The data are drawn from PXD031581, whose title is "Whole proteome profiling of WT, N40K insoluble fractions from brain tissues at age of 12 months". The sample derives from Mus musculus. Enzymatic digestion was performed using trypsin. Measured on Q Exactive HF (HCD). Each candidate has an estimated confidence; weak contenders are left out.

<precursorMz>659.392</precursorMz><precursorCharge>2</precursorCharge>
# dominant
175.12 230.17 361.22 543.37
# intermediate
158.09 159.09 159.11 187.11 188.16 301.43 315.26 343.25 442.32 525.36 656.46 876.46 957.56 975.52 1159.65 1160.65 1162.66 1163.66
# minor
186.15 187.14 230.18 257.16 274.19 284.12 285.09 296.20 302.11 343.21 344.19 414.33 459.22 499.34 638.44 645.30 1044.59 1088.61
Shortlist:
  (+229.16)-LVTLWDSVR 99%
Modifications: a TMT 6/10/11-plex tag on the N-terminus | Matched intensity: 81% | Backbone bonds with an ion: 7 of 8 | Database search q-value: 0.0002
Annotation:
  175.12 y1
  274.19 y2
  361.22 y3
  876.46 y7
  975.52 y8
  343.25 b1
  442.32 b2
  543.37 b3
  656.46 b4
  957.56 b6
  1044.59 b7
  158.09 y1-NH3
  257.16 y2-NH3
  343.21 y3-H2O
  344.19 y3-NH3
  459.22 y4-NH3
  645.30 y5-NH3
  525.36 b3-H2O
  638.44 b4-H2O
  315.26 a1
  414.33 a2
  159.11 int(SV-CO)
  187.11 int(SV)
  302.11 int(WD)
  159.09 imm W
  230.17 cleaved tag